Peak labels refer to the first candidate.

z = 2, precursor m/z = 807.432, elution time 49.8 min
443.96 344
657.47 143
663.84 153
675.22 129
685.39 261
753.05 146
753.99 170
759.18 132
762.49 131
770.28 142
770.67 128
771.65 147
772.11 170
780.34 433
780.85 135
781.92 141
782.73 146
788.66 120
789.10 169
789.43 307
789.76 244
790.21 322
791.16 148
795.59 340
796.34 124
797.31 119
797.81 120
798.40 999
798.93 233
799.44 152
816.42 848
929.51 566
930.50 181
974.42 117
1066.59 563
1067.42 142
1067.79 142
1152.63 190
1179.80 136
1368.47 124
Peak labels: 816.42 [y7]; 929.51 [y8]; 1066.59 [y9]; 1179.80 [y10]; 663.84 [y11²⁺]; 685.39 [b6]; 1152.63 [b10]; 657.47 [a6]; 930.50 [y8+i]; 1067.42 [y9+i]
Candidate: SSIFLHLPQESEVK
Assignment confidence: 99%
Theoretical neutral mass: 1612.8461 Da | Matched intensity: 34% | Cleavages seen: 6 of 13 | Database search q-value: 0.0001 | Source protein: Protein RAE1 (RAE1, Q38942) | Measured neutral mass: 1612.849 Da | Order not fixed by the main ion series: S1-I3, P8-E10, S11-K14

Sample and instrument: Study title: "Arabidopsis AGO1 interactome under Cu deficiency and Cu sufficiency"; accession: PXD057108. Organism(s): Arabidopsis thaliana. Sample conditions: strain: Col-0; material: seedlings; time: 12 days growth; extract: Strep-Tactin affinity purification of TST-AGO1 complexes. Digestion enzyme: trypsin. Measured on Orbitrap Fusion (CID). MS2 resolution: low (0.5 m/z tolerance).